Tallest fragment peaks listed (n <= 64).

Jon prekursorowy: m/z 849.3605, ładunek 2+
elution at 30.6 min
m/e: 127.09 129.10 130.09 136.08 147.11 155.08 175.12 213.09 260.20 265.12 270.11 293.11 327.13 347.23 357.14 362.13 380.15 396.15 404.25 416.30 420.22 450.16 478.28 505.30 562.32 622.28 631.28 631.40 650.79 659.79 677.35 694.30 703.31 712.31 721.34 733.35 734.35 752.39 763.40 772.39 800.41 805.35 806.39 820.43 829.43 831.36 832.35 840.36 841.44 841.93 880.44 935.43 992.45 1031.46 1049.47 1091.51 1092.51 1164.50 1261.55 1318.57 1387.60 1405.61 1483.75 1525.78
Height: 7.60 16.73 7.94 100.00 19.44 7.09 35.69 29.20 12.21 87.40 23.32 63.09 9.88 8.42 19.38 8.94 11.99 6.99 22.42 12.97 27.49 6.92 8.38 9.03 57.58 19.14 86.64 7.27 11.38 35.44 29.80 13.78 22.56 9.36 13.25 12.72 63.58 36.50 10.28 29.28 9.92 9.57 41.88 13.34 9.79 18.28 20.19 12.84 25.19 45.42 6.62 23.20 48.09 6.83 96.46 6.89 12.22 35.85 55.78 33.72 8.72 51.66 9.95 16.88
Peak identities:
m/z 127.09: internal GP-CO
m/z 129.10: y1-H2O
m/z 130.09: y1-NH3
m/z 136.08: imm Y
m/z 147.11: y1
m/z 155.08: internal GP
m/z 213.09: internal PD
m/z 260.20: y2
m/z 265.12: a2
m/z 270.11: internal GPD
m/z 293.11: b2
m/z 327.13: internal GPDG
m/z 347.23: y3
m/z 357.14: internal SGPD
m/z 362.13: b3-H2O
m/z 380.15: b3
m/z 404.25: y4
m/z 505.30: y5
m/z 562.32: y6
m/z 622.28: y13-H2O++
m/z 631.28: y13++
m/z 650.79: y14-H2O++
m/z 659.79: y14++
m/z 677.35: y7
m/z 694.30: y15-H2O++
m/z 703.31: y15++
m/z 806.39: y8
m/z 935.43: y9
m/z 992.45: y10
m/z 1031.46: y11-H2O
m/z 1049.47: y11
m/z 1164.50: y12
m/z 1261.55: y13
m/z 1318.57: y14
m/z 1387.60: y15-H2O
m/z 1405.61: y15
Candidates, best first:
1. YESGPDGGEEDGTGSLK, very strong, 99%
Mods: none | Molecular formula: C69H104N18O32 | Calculated mass: 1696.7064 Da | Explained intensity: 70% | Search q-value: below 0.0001 | Source protein: Kinesin light chain (Klc1, Q7M6Z9) | Protein positions: 531-547 | Taxon: Mus musculus

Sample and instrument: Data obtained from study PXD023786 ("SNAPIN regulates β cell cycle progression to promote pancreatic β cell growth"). Sample from Mus musculus. Recorded for this sample: strain: Min6; material: pancreatic beta cell line cells; treatment: anti-Flag pull-down; extract: Flag immunoprecipitation eluate. Cleavage enzyme: trypsin. Instrument and fragmentation method: Orbitrap Fusion Lumos, HCD.